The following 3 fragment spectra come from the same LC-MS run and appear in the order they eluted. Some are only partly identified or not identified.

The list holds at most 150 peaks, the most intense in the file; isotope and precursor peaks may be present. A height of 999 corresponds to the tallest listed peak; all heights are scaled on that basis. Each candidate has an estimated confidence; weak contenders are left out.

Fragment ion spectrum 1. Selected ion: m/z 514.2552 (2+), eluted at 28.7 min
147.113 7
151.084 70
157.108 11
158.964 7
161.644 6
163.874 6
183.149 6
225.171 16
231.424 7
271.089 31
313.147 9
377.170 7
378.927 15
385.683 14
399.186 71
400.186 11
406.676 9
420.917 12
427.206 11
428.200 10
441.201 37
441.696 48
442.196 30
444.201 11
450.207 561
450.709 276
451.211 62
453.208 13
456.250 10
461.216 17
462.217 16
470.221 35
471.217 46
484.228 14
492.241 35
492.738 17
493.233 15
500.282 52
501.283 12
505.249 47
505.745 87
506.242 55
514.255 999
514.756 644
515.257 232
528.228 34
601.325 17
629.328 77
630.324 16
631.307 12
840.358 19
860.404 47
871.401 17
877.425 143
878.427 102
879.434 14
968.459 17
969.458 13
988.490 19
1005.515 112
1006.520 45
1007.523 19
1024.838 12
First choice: RLTEETEK + a sodium ion in place of a proton (+21.982 Da) (site open)
Reliability: 90%
Peak identities: y1 = 147.113, y3 = 399.186, y4 = 528.228, y7 = 871.401, b4 = 500.282, b5 = 629.328, b7 2+ = 441.201, parent-H2O 2+ = 505.249, parent-NH3 2+ = 505.745, parent 2+ = 514.255, y3 iso1 = 400.186, b4 iso1 = 501.283, parent-NH3 2+ iso1 = 506.242, parent 2+ iso1 = 514.756, parent 2+ iso2 = 515.257

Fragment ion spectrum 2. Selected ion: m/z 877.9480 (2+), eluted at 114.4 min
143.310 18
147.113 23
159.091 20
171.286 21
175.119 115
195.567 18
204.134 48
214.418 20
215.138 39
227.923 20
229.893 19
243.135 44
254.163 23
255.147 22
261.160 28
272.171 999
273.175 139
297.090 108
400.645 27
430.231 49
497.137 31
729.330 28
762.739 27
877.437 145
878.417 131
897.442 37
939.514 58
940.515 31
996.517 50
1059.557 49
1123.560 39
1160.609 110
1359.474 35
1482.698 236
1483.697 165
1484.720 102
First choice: LFEELGAHVEELDPR via the M+1 peak
Reliability: 65%
Lower-ranked matches: something unlisted 35%
Peak identities: y1 = 175.119, y2 = 272.171, b2 = 261.160, b8 = 897.442, b9 = 996.517, b13 = 1482.698, y2-H2O = 254.163, y2-NH3 = 255.147, parent 2+ = 877.437, int(EL-CO) = 215.138, int(EL) = 243.135, y2 iso1 = 273.175, b13 iso1 = 1483.697

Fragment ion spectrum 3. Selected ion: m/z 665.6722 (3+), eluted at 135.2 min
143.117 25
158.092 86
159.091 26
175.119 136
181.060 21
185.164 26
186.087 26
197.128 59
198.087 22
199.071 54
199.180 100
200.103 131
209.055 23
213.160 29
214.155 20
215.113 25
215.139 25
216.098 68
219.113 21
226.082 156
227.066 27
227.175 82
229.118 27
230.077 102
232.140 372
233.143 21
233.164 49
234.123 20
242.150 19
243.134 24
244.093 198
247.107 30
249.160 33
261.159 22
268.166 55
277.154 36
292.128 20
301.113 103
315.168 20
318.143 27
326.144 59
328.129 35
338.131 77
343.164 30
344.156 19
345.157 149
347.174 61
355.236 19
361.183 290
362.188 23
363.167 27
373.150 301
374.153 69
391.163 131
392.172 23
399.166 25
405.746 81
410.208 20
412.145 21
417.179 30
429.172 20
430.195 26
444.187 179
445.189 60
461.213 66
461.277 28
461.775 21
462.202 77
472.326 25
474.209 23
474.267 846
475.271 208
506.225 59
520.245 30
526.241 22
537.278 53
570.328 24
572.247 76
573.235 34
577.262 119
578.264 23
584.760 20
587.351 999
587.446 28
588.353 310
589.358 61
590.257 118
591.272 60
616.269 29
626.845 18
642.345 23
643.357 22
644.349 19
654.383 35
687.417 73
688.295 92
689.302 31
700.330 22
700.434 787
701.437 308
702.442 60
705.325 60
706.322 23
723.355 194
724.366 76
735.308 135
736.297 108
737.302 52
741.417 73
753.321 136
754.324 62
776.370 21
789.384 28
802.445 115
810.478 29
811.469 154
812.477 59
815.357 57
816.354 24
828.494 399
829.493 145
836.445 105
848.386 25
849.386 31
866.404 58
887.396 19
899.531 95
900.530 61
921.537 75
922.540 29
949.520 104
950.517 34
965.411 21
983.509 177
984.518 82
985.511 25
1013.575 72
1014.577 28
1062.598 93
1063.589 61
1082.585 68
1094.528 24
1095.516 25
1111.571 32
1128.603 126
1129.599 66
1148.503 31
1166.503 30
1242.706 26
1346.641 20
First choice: ENFAQYLDNAQLIIEGR via the M+1 peak
Reliability: 99%
Peak identities: y1 = 175.119, y2 = 232.140, y3 = 361.183, y4 = 474.267, y5 = 587.351, y6 = 700.434, y7 = 828.494, y8 = 899.531, y9 = 1013.575, y10 = 1128.603, b2 = 244.093, b3 = 391.163, b4 = 462.202, b5 = 590.257, b6 = 753.321, b7 = 866.404, b10 = 1166.503, y1-NH3 = 158.092, y2-NH3 = 215.113, y3-NH3 = 344.156, y5-NH3 = 570.328, y7-H2O = 810.478, y7-NH3 = 811.469, y7-H2O 2+ = 405.746, y10-NH3 = 1111.571, b2-H2O = 226.082, b2-NH3 = 227.066, b3-H2O = 373.150, b4-H2O = 444.187, b5-H2O = 572.247, b5-NH3 = 573.235, b6-H2O = 735.308, b6-NH3 = 736.297, b7-H2O = 848.386, b7-NH3 = 849.386, b10-H2O = 1148.503, a2 = 216.098, a3 = 363.167, int(NA) = 186.087, int(LI-CO) = 199.180, int(AQ) = 200.103, int(QL-CO) = 214.155, int(IE-CO) = 215.139, int(FA) = 219.113, int(LI) = 227.175, int(LD) = 229.118, int(DN) = 230.077, int(QL) = 242.150, int(IE) = 243.134, int(YL-CO) = 249.160, int(YL) = 277.154, int(QY) = 292.128, int(DNA) = 301.113, int(LDN) = 343.164, int(FAQ) = 347.174, int(QLI) = 355.236, int(DNAQ) = 429.172, int(NFAQ) = 461.213, int(YLDN) = 506.225, y2 iso1 = 233.143, y3 iso1 = 362.188, b3-H2O iso1 = 374.153, b4-H2O iso1 = 445.189, y4 iso1 = 475.271, y5 iso1 = 588.353, y5 iso2 = 589.358, y6 iso1 = 701.437, y6 iso2 = 702.442, b6-NH3 iso1 = 737.302, b6 iso1 = 754.324, y7-NH3 iso1 = 812.477, y7 iso1 = 829.493, y8 iso1 = 900.530, y9 iso1 = 1014.577, y10 iso1 = 1129.599

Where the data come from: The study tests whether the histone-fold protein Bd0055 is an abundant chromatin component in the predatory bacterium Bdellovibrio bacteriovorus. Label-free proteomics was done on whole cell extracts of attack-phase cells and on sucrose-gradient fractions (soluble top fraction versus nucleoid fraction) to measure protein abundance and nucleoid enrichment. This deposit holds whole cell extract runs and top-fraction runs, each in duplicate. Sample details: organism: Bdellovibrio bacteriovorus; material: cells; extract: whole cell extract; method: Q Exactive, HCD, 120 min gradient. The protease here was trypsin. Which fragmentation method? HCD.